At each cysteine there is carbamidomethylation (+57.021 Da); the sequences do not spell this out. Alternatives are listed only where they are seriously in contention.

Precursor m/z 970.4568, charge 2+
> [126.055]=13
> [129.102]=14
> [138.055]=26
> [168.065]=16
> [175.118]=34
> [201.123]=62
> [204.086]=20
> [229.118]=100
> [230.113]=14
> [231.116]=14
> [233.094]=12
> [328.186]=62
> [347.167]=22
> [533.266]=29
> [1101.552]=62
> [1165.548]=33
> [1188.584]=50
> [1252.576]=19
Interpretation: DIVMTQSPTSM(ox)SISVGDR (prob. 90%)
Precursor error: -1.9 ppm
Bonds covered: 7 of 17
Precursor neutral mass: 1938.899 Da
Residues whose order the peaks leave open: D1-I2, M4-Q6, P8-I13, S14-V15, G16-D17
Fragment annotation: b2 229.118 | b3 328.186 | a2 201.123 | y11-CH4SO 1101.552 | y12-CH4SO 1188.584 | y1 175.118 | y11 1165.548 | y5 533.266 | y3 347.167 | y12 1252.576 | int VM 231.116 | int TQ 230.113 | int MT 233.094

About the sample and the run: The sample analysed here came from Rattus norvegicus. Conditions of this sample: method: nanoLC-MS/MS, data-dependent acquisition, label-free. The proteins had been digested by trypsin.